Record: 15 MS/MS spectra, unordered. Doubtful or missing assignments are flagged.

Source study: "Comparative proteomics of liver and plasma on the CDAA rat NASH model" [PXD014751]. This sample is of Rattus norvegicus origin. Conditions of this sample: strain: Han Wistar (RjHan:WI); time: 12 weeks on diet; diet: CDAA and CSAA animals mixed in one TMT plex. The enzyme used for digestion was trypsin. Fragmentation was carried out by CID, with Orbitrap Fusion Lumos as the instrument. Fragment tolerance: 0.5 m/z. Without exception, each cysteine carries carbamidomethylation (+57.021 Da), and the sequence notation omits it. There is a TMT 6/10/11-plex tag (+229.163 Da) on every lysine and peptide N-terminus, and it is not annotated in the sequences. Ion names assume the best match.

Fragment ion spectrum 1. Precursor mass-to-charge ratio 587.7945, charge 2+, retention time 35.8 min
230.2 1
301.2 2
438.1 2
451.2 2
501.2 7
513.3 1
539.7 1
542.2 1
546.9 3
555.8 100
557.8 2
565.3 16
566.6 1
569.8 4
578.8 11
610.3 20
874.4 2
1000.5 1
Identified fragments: 565.3 y5+, 874.4 y8+ +HGN(+0.98), 301.2 b1+ +A, 610.3 b4+ +HGN(+0.98), 1000.5 b8+, 501.2 b8++, 578.8 precursor-H2O++
Best match: AHGN(+0.98)SGM(+15.99)VR - 99%
Molecular formula: C44[13C]4H80N15[15N]O16S
Intensity explained: 33%
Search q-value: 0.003
Stretches of unproven order: H2-N4, S5-V8

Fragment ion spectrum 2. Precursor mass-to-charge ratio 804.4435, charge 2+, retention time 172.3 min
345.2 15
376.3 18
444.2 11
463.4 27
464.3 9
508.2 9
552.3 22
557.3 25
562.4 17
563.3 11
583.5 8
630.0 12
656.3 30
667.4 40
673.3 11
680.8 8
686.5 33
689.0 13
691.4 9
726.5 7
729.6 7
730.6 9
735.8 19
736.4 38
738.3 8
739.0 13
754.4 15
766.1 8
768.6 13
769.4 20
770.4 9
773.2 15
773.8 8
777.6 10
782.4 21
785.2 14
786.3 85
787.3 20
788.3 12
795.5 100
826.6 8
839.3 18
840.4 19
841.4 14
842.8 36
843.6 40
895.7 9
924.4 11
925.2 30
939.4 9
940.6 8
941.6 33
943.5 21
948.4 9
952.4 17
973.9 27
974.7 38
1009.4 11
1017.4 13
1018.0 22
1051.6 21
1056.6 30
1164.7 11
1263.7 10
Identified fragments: 552.3 y4+, 667.4 y5+ +D, 782.4 y6+ +N(+0.98), 839.3 y7+ +G, 952.4 y8+ +I, 1051.6 y9+ +V, 1164.7 y10+ +I, 1263.7 y11+ +V, 345.2 b1+ +D, 444.2 b2+ +V, 557.3 b3+ +I, 656.3 b4+ +V, 769.4 b5+ +I, 826.6 b6+ +G, 941.6 b7+ +N(+0.98), 1056.6 b8+ +D, 795.5 precursor-H2O++, 770.4 b5+ isotope
Best match: DVIVIGN(+0.98)DITYR - 99%
Molecular formula: C69[13C]4H119N16[15N]O23
Intensity explained: 35%
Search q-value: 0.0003
Stretches of unproven order: I9-R12

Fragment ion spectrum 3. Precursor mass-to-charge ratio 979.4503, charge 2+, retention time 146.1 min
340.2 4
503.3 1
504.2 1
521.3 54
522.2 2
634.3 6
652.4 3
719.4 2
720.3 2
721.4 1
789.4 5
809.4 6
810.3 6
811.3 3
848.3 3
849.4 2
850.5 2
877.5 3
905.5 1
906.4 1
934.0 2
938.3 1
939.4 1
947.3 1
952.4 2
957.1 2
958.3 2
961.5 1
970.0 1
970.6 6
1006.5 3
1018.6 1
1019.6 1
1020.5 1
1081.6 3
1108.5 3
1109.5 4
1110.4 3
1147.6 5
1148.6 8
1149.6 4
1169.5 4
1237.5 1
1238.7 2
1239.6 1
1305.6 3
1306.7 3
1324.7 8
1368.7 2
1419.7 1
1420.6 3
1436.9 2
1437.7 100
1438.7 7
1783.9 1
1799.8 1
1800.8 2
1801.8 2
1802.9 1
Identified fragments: 521.3 y5+, 634.3 y6+ +I, 877.5 y8+ +NE, 1006.5 y9+ +E, 1169.5 y10+ +Y, 789.4 b6+, 952.4 b7+ +Y, 1081.6 b8+ +E, 1324.7 b10+ +NE, 1437.7 b11+ +I, 1419.7 b11-H2O+, 1420.6 b11-NH3+, 970.6 precursor-H2O++, 522.2 y5+ isotope, 1438.7 b11+ isotope
Best match: SGNSDVYENEIPGGQY - 90%
Molecular formula: C81[13C]4H125N20[15N]O32
Intensity explained: 67%
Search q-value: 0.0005
Stretches of unproven order: S1-V6, N9-E10, P12-Y16

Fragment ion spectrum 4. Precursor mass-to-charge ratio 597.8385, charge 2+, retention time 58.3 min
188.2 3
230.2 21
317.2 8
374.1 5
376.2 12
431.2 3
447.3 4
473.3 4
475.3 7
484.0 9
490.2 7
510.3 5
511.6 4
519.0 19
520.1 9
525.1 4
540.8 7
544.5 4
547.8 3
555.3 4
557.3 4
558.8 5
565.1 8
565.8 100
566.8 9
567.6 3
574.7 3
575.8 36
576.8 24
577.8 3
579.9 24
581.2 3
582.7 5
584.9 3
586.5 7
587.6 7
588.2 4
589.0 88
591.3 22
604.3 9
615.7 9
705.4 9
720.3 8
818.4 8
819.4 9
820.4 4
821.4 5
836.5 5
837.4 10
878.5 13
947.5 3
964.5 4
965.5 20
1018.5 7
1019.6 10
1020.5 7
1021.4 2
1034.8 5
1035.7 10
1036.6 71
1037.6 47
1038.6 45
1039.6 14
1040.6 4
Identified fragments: 376.2 y1+ +K, 490.2 y2+ +N, 591.3 y3+ +T, 720.3 y4+ +E, 821.4 y5+ +T, 878.5 y6+ +G, 317.2 b1+ +S, 374.1 b2+ +G, 475.3 b3+ +T, 604.3 b4+ +E, 705.4 b5+ +T, 819.4 b6+ +N, 473.3 y2-NH3+, 447.3 a3+, 589.0 precursor-H2O++, 820.4 b6+ isotope
Best match: SGTETNK - 99%
Molecular formula: C44[13C]8H89N11[15N]2O18
Intensity explained: 26%
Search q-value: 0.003
Stretches of unproven order: none

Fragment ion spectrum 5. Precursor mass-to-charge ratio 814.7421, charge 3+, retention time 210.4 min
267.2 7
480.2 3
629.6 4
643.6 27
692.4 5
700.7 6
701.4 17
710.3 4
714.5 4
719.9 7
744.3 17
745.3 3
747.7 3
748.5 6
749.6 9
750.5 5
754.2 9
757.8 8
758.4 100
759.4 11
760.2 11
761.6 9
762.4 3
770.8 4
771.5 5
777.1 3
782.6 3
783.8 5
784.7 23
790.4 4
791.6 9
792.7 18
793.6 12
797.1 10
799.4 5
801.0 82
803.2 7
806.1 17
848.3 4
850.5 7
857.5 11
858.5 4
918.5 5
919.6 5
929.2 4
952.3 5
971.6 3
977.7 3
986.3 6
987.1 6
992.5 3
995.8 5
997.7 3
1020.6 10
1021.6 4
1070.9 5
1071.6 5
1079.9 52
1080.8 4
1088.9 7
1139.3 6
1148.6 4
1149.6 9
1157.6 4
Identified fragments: 267.2 y2+ +TF, 1157.6 y11+, 971.6 b7+, 643.6 b10++ +SNI, 1079.9 b19-H2O++, 744.3 b5+ or b12++, 784.7 b13-H2O++ or y15-H2O++, 857.5 y8+ or b6+
Best match: NSIAELNSNINSVSETSSVTF - 80%

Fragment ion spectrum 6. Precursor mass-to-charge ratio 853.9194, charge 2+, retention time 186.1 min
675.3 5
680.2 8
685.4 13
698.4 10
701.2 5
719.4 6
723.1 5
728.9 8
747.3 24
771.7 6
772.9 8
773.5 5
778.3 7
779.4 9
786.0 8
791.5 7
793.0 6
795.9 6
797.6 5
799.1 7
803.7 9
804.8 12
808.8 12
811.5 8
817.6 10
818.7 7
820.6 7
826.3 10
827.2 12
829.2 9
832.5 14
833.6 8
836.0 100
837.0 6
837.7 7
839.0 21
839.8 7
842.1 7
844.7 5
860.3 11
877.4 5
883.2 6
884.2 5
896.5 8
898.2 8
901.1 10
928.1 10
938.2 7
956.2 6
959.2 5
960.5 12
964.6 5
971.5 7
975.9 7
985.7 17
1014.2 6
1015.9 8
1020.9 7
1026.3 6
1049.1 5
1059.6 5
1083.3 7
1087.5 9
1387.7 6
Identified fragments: 960.5 y9+, 1059.6 y10+ +V, 747.3 b4+, 860.3 b5+ +L, 1387.7 b10+, 719.4 a4+, 832.5 a5+
Best match: ECEVLPDDTVSTL - 50%

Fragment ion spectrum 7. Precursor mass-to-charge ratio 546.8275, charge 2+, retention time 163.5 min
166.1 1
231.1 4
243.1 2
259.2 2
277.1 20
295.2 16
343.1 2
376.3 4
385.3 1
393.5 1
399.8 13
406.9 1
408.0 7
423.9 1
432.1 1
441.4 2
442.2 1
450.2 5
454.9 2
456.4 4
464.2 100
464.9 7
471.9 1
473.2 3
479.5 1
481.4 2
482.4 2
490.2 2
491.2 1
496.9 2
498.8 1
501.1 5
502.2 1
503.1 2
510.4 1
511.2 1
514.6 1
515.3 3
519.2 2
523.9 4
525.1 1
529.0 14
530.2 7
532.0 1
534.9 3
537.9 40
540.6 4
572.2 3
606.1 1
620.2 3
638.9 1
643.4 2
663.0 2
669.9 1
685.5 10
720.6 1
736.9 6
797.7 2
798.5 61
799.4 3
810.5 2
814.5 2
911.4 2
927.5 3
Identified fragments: 295.2 y2+ +LY, 473.2 b2+ +QD, 572.2 b3+ +V, 685.5 b4+ +L, 798.5 b5+ +L, 277.1 y2-H2O+, 537.9 precursor-H2O++, 799.4 b5+ isotope
Best match: QDVLLLY - 90%
Molecular formula: C49[13C]4H86N9[15N]O14
Intensity explained: 38%
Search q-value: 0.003
Stretches of unproven order: Q1-D2, L6-Y7

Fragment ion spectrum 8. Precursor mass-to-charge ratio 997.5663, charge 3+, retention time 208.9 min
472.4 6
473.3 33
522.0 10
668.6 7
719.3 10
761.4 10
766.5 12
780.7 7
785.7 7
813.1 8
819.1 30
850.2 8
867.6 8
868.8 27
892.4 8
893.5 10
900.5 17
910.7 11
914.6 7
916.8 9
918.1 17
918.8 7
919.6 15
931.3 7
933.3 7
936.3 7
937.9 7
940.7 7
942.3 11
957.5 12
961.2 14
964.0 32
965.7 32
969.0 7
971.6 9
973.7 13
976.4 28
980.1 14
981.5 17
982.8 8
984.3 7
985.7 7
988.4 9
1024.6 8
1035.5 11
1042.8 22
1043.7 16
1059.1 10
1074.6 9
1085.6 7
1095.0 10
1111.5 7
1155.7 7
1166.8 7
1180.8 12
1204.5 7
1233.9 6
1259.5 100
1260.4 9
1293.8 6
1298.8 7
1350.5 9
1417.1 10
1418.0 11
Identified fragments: 473.3 y2+ +PK, 1042.8 y5+ +PKD, 522.0 y5++, 1155.7 y6+ +L, 893.5 b5+, 1293.8 b9+, 761.4 b11++ +ID, 819.1 b12++ +D, 868.8 b13++ +V, 918.1 b14++ +V, 1259.5 b18++, 1024.6 y5-H2O+, 965.7 b15-H2O++, 1298.8 b19-H2O++, 1043.7 y5+ isotope
Best match: ESYHFLSTVIDDVVLPKDPK at M+1 - 85%
Molecular formula: C130[13C]12H224N27[15N]3O39
Intensity explained: 40%
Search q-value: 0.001
Stretches of unproven order: E1-F5, L6-V9, I10-D11, P16-D18, P19-K20

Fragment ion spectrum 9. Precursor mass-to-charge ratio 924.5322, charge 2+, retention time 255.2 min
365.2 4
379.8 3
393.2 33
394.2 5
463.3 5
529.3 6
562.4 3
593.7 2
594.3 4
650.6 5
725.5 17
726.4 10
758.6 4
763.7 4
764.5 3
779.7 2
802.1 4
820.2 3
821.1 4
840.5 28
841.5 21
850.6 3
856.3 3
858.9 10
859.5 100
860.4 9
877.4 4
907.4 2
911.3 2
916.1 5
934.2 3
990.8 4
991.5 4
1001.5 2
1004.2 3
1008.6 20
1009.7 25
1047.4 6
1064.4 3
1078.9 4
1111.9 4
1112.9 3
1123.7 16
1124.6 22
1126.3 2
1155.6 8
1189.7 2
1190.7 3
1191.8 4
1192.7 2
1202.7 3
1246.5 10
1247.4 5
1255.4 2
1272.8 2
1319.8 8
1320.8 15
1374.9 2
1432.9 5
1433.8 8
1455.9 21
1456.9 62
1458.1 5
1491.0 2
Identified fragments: 529.3 y5+, 725.5 y7+ +PV, 1008.6 y9+ +PW, 1455.9 y14+, 393.2 b1+ +Y, 840.5 b6+, 1123.7 b8+ +PW, 1319.8 b10+ +PV, 1432.9 b11+ +L, 1202.7 b9-H2O+, 365.2 a1+, 394.2 b1+ isotope
Best match: YPPGPVPWPVLGNLL - 90%
Molecular formula: C89[13C]4H139N18[15N]O20
Intensity explained: 27%
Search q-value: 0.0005
Stretches of unproven order: P2-V6, P7-W8, P9-V10, G12-L15

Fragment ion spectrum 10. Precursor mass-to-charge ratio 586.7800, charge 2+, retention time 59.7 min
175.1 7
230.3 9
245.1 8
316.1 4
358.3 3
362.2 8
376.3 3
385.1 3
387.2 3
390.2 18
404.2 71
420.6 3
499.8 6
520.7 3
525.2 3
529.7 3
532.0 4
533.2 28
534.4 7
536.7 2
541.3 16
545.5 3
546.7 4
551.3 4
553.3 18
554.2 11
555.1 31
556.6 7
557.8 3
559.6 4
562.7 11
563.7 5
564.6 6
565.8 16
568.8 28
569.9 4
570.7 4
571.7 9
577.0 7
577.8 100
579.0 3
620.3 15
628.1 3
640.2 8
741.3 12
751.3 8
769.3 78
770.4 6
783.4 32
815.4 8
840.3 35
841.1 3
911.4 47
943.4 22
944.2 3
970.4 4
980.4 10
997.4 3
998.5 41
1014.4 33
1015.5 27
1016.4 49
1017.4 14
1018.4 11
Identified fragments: 175.1 y1+ +R, 404.2 y4+ +AAS, 533.2 y5+ +E, 620.3 y6+ +S, 783.4 y7+ +Y, 390.2 b1+ +C, 553.3 b2+ +Y, 640.2 b3+ +S, 769.3 b4+ +E, 840.3 b5+ +A, 911.4 b6+ +A, 998.5 b7+ +S, 245.1 y2-NH3+, 316.1 y3-NH3+, 387.2 y4-NH3+, 751.3 b4-H2O+, 980.4 b7-H2O+, 362.2 a1+, 577.8 precursor-H2O++, 534.4 y5+ isotope, 770.4 b4+ isotope, 841.1 b5+ isotope
Best match: CYSEAASR - 99%
Molecular formula: C45[13C]4H78N13[15N]O17S
Intensity explained: 58%
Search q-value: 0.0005
Stretches of unproven order: none

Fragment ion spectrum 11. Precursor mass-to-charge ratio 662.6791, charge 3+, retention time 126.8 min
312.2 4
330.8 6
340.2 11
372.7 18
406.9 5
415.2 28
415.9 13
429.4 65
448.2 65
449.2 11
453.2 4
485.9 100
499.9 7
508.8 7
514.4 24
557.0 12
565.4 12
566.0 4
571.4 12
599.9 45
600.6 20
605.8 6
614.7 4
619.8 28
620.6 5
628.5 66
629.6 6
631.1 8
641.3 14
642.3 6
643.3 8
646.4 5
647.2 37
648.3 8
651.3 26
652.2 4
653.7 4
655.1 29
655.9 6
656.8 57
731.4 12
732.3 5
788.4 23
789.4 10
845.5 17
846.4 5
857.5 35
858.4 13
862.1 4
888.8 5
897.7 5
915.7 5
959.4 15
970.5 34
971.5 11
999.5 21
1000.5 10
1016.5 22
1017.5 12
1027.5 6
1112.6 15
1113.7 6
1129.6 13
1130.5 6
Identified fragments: 448.2 y4+, 330.8 y6++ +PD, 731.4 y7+ +A, 788.4 y8+ +G, 845.5 y9+ +G, 959.4 y10+ +N, 1016.5 y11+ +G, 508.8 y11++, 1129.6 y12+ +I, 565.4 y12++, 647.2 b4+, 372.7 b5++ +P, 857.5 b6+ +I, 429.4 b6++, 970.5 b7+ +I, 485.9 b7++, 1027.5 b8+ +G, 514.4 b8++, 571.4 b9++ +N, 599.9 b10++ +G, 628.5 b11++ +G, 643.3 y6-NH3+, 1112.6 y12-NH3+, 655.1 b12-H2O++, 656.8 precursor-H2O+++, 449.2 y4+ isotope, 648.3 b4+ isotope, 732.3 y7+ isotope, 789.4 y8+ isotope, 846.4 y9+ isotope, 858.4 b6+ isotope, 971.5 b7+ isotope, 1017.5 y11+ isotope, 1113.7 y12-NH3+ isotope, 1130.5 y12+ isotope
Best match: TMANPIIGNGGAPDTTAR - 99%
Molecular formula: C80[13C]4H141N24[15N]O28S
Intensity explained: 75%
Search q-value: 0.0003
Stretches of unproven order: T1-N4, P13-D14, T15-R18

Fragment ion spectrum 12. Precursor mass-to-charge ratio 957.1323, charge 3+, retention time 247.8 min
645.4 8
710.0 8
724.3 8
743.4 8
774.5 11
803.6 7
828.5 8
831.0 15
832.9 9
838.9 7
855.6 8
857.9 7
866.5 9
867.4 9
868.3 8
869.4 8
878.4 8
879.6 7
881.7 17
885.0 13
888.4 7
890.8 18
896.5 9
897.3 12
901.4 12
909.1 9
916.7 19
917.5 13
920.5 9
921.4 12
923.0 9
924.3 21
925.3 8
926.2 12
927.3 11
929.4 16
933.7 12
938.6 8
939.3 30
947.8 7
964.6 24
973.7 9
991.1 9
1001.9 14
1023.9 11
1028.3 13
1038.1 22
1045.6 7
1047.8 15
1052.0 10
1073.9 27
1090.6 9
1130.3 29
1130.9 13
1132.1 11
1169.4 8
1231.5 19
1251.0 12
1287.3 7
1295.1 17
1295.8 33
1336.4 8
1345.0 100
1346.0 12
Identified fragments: 724.3 y7+, 924.3 y9+ +EA, 831.0 b12++, 866.5 b13++ +A, 973.7 b15++ +TI, 1038.1 b16++ +E, 1130.3 b18++ +AL, 1295.1 b22++, 1345.0 b23++ +V, 925.3 y9+ isotope
Best match: LADLM(+15.99)EENQEELATIEALDSGAVY - 60%

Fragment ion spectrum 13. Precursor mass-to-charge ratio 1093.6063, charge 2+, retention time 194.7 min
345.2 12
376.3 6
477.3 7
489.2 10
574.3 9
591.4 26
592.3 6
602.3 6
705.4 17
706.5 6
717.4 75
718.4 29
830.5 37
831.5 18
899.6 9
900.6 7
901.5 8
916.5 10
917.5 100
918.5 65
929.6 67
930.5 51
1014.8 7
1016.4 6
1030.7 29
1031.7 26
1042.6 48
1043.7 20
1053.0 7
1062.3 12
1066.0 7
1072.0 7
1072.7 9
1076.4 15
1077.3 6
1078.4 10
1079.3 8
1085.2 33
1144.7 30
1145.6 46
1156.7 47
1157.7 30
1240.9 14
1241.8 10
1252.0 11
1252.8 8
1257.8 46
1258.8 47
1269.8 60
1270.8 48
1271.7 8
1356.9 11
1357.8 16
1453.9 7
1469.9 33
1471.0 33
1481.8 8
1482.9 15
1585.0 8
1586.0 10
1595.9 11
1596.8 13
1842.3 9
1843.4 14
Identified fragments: 376.3 y1+ +K, 477.3 y2+ +T, 591.4 y3+ +N, 705.4 y4+ +N, 917.5 y6+ +PN(+0.98), 1030.7 y7+ +L, 1144.7 y8+ +N, 1257.8 y9+ +I, 1356.9 y10+ +V, 1469.9 y11+ +L, 1585.0 y12+ +D, 345.2 b1+ +D, 489.2 b3+ +GS, 602.3 b4+ +I, 717.4 b5+ +D, 830.5 b6+ +L, 929.6 b7+ +V, 1042.6 b8+ +I, 1156.7 b9+ +N, 1269.8 b10+ +L, 1481.8 b12+ +PN(+0.98), 1595.9 b13+ +N, 899.6 y6-H2O+, 901.5 a7+, 1014.8 a8+, 1453.9 a12+, 574.3 a4+ or y3-NH3+, 592.3 y3+ isotope, 706.5 y4+ isotope, 718.4 b5+ isotope, 831.5 b6+ isotope, 918.5 y6+ isotope, 930.5 b7+ isotope, 1043.7 b8+ isotope, 1157.7 b9+ isotope, 1270.8 b10+ isotope, 1471.0 y11+ isotope, 1596.8 b13+ isotope
Best match: DGSIDLVINLPN(+0.98)NNTK - 80% / DGSIDLVINLPNN(+0.98)NTK - 20%
The fragments leave the site open.

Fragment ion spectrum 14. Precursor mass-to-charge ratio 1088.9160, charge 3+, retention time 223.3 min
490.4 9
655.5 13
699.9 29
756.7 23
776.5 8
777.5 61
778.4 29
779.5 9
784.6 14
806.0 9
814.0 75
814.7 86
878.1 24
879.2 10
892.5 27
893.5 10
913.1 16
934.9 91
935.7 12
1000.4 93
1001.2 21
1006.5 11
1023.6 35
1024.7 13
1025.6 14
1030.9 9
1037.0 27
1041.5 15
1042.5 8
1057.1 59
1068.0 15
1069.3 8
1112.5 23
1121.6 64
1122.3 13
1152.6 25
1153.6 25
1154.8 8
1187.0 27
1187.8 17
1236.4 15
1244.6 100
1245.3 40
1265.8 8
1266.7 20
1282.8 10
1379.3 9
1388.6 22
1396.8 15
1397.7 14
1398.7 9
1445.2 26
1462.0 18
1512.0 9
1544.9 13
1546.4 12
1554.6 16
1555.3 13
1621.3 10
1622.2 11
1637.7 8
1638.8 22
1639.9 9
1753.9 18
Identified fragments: 490.4 y2+ +NK, 777.5 y5+ +GTE, 892.5 y6+ +D, 1023.6 y7+ +M, 1152.6 y8+ +E, 1265.8 y9+ +I, 1396.8 y10+ +M, 1638.8 y12+ +Q(+0.98)L, 1753.9 y13+ +D, 1462.0 y21++, 655.5 b4+, 784.6 b5+ +E, 1041.5 b7+ +QE, 699.9 b8++ +K, 1512.0 b9+ +I, 756.7 b9++, 814.0 b10++ +D, 934.9 b12++ +Q(+0.98)L, 1000.4 b13++ +M, 1057.1 b14++ +I, 1121.6 b15++ +E, 1244.6 b17++ +MD, 1388.6 b20++ +GTE, 1445.2 b21++ +N, 1006.5 y7-NH3+, 1379.3 b20-H2O++, 1112.5 y15++ or b15-H2O++, 778.4 y5+ isotope, 893.5 y6+ isotope, 1024.7 y7+ isotope, 1042.5 b7+ isotope, 1397.7 y10+ isotope, 1639.9 y12+ isotope
Best match: LNVVEQEKIDQ(+0.98)LMIEMDGTENK - 85%
Molecular formula: C132[13C]12H241N30[15N]3O47S2
Intensity explained: 65%
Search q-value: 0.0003
Stretches of unproven order: N2-V4, Q6-E7, Q11-L12, G18-E20

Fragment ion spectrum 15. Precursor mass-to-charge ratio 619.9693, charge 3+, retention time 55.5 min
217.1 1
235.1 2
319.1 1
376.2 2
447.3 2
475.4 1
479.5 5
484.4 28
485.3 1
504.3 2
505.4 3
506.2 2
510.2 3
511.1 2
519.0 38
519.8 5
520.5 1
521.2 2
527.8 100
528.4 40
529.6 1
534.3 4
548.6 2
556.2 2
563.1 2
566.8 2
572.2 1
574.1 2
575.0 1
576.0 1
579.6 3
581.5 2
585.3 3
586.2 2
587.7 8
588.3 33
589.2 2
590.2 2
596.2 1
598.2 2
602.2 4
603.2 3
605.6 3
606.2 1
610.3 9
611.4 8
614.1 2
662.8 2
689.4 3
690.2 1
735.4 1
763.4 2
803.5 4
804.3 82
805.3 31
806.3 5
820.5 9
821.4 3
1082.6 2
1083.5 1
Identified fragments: 376.2 y1+ +K, 534.3 y3+ +SA, 820.5 y6+ +GND, 479.5 y7++ +H, 527.8 y8++ +P, 585.3 y9++ +D, 689.4 b4+, 804.3 b5+ +D, 605.6 b9++, 803.5 y6-NH3+, 556.2 b3-H2O+, 690.2 b4+ isotope, 805.3 b5+ isotope, 821.4 y6+ isotope
Best match: TNEDDPHGNDSAK - 99%
Molecular formula: C70[13C]8H122N20[15N]2O30
Intensity explained: 51%
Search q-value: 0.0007
Stretches of unproven order: T1-D4, G8-N9, S11-A12